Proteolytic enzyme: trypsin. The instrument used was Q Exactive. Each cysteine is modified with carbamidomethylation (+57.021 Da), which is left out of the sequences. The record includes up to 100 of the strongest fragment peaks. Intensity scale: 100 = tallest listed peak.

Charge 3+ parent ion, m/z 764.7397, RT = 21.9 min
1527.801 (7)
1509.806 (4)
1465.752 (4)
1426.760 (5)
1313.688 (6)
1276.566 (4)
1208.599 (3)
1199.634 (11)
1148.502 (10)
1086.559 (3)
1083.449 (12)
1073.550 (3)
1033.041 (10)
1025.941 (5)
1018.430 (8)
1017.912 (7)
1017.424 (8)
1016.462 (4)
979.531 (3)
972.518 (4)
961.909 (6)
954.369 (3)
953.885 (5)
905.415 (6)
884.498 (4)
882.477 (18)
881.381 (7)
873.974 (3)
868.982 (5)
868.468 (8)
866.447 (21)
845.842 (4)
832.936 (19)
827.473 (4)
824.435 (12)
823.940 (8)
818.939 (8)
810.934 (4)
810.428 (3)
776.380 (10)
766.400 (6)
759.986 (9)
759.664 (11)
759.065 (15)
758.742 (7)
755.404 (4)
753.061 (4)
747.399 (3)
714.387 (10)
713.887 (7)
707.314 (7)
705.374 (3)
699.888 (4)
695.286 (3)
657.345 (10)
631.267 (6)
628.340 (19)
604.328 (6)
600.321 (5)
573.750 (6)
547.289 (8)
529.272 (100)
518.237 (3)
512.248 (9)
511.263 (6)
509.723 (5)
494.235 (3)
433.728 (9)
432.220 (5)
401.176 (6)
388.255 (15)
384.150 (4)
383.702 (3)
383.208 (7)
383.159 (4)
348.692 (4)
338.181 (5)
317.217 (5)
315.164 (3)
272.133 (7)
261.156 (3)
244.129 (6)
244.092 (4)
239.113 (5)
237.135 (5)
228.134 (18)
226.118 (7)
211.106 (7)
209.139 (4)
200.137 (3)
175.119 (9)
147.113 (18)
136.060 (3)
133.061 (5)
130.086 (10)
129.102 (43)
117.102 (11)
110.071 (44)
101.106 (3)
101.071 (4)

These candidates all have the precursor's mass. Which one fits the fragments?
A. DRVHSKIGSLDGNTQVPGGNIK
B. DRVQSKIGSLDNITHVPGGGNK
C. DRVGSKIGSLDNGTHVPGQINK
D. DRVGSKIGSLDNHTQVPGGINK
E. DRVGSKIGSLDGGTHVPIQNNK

The answer is B, DRVQSKIGSLDNITHVPGGGNK.

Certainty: near certain
Marked peaks: 529.27 = y(6), 110.07 = immonium H, 129.10 = y(1)-H2O, 866.45 = y(9), 628.34 = y(7), 832.94 = b(15)++, 882.48 = b(16)++, 228.13 = int. VQ, 147.11 = y(1), 759.07 = parent-NH3+++, 824.44 = b(15)-NH3++, 1199.63 = b(11), 657.35 = b(12)++, 130.09 = y(1)-NH3, 714.39 = b(6), 433.73 = y(9)++, 512.25 = y(6)-NH3, 547.29 = y(11)++, 823.94 = b(15)-H2O++, 1527.80 = b(14), 272.13 = b(2), 758.74 = parent-H2O+++, 383.21 = y(8)++, 713.89 = b(13)++, 1313.69 = b(12), 244.13 = y(2)-NH3, 239.11 = int. TH, 600.32 = b(11)++, 1426.76 = b(13), 338.18 = int. THV, 237.14 = int. HV, 432.22 = y(5), 827.47 = b(7), 348.69 = b(6)-H2O++, 1509.81 = b(14)-H2O, 101.07 = immonium Q, 884.50 = b(8), 755.40 = b(14)-H2O++, 209.14 = int. HV-CO, 1465.75 = y(15), 1208.60 = y(12), 261.16 = y(2), 101.11 = immonium K, 705.37 = b(13)-NH3++, 200.14 = int. VQ-CO, 979.53 = y(10), 1073.55 = b(21)++, 315.16 = int. VQS
Likely also present: KDQGGYTMHQDQEGDTDAGLK (3+), giving 317.22 = y(3), 388.26 = y(4), 604.33 = y(6), 776.38 = y(8), 881.38 = b(8), 905.42 = y(9), 1148.50 = y(11), 1276.57 = y(12)